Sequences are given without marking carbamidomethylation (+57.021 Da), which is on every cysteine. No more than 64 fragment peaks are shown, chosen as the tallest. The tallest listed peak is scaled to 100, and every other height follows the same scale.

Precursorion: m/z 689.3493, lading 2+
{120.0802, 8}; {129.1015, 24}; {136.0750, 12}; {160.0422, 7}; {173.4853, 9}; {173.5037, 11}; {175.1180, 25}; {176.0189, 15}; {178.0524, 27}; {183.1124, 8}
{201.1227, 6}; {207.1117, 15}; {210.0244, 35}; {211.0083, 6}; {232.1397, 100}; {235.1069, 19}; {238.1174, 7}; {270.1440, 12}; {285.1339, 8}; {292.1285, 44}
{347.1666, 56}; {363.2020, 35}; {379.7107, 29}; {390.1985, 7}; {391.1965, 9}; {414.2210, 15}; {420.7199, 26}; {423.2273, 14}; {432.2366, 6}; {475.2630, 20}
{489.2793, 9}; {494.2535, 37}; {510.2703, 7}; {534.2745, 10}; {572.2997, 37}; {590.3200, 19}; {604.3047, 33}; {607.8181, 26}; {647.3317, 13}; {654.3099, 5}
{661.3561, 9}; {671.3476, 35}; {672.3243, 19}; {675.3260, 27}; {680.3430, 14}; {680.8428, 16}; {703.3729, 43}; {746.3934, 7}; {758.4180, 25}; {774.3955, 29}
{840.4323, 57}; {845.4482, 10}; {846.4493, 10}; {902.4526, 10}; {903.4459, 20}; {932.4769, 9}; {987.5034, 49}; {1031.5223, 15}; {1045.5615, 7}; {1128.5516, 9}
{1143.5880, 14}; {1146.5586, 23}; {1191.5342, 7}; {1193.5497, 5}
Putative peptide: YAGVFHVEKN(+0.98)GR [0.99]
Calculated monoisotopic mass: 1376.6837 Da
Precursor mass error: +0.3 ppm
Intensity explained: 66%
Bonds covered: 11 of 11
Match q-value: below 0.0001
Ion assignments: imm(F) = 120.0802; imm(Y) = 136.0750; y1 = 175.1180; a2 = 207.1117; y2 = 232.1397; b2 = 235.1069; FH internal = 285.1339; b3 = 292.1285; y3 = 347.1666; a4 = 363.2020; b4 = 391.1965; y7 2+ = 420.7199; y4 = 475.2630; y8 2+ = 494.2535; y10 2+ = 572.2997; y5 = 604.3047; y11 2+ = 607.8181; a6 = 647.3317; b6 = 675.3260; precursor-H2O 2+ = 680.3430; precursor-NH3 2+ = 680.8428; y6 = 703.3729; a7 = 746.3934; b7 = 774.3955; y7 = 840.4323; b8 = 903.4459; y8 = 987.5034; b9 = 1031.5223; b10-H2O = 1128.5516; y10 = 1143.5880; b10 = 1146.5586

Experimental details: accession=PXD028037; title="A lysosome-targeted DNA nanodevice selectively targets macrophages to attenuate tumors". The specimen is from Mus musculus. The proteins underwent trypsin digestion. Instrument and fragmentation method: Orbitrap Fusion Lumos, HCD.